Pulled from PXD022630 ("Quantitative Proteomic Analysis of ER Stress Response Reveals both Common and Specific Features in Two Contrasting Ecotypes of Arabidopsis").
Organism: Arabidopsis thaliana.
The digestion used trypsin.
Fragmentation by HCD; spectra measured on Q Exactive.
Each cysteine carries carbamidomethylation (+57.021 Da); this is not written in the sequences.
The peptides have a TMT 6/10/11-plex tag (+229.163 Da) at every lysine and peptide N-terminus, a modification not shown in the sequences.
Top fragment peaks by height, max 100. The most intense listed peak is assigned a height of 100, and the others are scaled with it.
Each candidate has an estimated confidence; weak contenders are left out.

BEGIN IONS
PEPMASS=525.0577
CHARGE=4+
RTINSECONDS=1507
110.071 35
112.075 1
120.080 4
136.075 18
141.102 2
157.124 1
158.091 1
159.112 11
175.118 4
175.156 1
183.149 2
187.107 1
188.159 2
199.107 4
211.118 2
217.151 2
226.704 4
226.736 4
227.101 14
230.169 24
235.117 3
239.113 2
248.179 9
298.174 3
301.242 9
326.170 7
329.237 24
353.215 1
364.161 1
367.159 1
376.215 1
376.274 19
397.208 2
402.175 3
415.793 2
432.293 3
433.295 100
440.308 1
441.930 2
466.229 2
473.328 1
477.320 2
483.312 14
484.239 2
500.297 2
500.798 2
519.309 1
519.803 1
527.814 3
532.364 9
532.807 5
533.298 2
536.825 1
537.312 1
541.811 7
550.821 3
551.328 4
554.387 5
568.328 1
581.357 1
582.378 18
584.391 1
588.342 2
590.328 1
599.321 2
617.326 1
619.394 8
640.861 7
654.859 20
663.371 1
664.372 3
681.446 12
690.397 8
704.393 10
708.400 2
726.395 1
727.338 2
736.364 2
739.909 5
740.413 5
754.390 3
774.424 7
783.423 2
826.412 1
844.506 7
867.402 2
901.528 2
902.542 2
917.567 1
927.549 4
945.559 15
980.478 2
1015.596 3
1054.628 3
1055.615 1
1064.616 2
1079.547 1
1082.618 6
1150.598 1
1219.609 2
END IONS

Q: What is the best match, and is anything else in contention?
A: VPGVVYTHPEVASVGK, probability 99%

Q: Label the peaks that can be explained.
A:
110.07,immonium H
136.08,immonium Y
159.11,internal-SV-CO
187.11,internal-SV
199.11,internal-PE-CO
211.12,internal-TH-CO
217.15,y2 2+
227.10,internal-PE
230.17,whole tag
235.12,internal-HP
239.11,internal-TH
301.24,a1
326.17,internal-PEV
329.24,b1
353.22,internal-PGVV
364.16,internal-HPE
376.27,y1
397.21,internal-PEVA
402.18,internal-YTH
433.30,y2
483.31,b3
484.24,internal-PEVAS
532.36,y3
532.81,b8-H2O 2+
541.81,b8 2+
554.39,a4
582.38,b4
617.33,internal-PGVVYT
619.39,y4
654.86,b10 2+
681.45,b5
704.39,b11 2+
739.91,b12 2+
740.41,b12 2+ iso1
774.42,b13-H2O 2+
783.42,b13 2+
844.51,b6
917.57,a7
927.55,b7-H2O
945.56,b7
1015.60,y8
1054.63,a8
1055.62,a8 iso1
1082.62,b8

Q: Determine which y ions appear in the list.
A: y1, y2, y3, y4 and y8.